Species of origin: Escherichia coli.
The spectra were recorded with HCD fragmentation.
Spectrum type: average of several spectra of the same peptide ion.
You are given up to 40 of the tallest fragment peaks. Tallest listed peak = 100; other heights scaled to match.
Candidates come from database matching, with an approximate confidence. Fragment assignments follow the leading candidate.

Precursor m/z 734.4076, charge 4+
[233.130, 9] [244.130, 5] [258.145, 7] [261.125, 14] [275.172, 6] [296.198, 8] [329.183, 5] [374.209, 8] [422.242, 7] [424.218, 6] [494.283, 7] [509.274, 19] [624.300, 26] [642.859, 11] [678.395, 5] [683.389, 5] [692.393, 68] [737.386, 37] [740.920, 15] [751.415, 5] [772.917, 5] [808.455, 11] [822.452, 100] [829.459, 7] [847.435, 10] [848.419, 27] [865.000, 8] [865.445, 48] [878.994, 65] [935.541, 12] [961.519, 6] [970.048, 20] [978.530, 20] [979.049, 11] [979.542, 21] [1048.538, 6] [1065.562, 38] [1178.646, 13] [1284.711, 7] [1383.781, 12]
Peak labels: 233.13 is internal PY-CO, 244.13 is b2, 258.15 is y2-NH3, 261.13 is internal PY, 275.17 is y2, 329.18 is internal SIQ, 374.21 is internal PYL, 422.24 is y3, 424.22 is y7-H2O^2, 494.28 is b13^3, 509.27 is y4, 624.30 is y5, 642.86 is b11^2, 683.39 is b12-H2O^2, 692.39 is b12^2, 737.39 is y6, 740.92 is b13^2, 822.45 is b14^2, 847.44 is y7-H2O, 848.42 is y7-NH3, 865.45 is y7, 878.99 is b15^2, 935.54 is b16^2, 970.05 is b17-H2O^2, 978.53 is y8, 979.05 is b17^2, 979.54 is b17^2+i, 1048.54 is y9-NH3, 1065.56 is y9, 1178.65 is y10, 1284.71 is b11, 1383.78 is b12
Rank 1: KDFGKRPQVLDVPYLLSIQLDSFQK
Confidence: secure
Chemical formula: C136H216N34O38; Calculated monoisotopic mass: 2933.6015 Da; Explained intensity: 92%; From protein: DNA-directed RNA polymerase subunit beta (rpoB, P0A8V2); Position in protein: 13-37; Protein's organism: Escherichia coli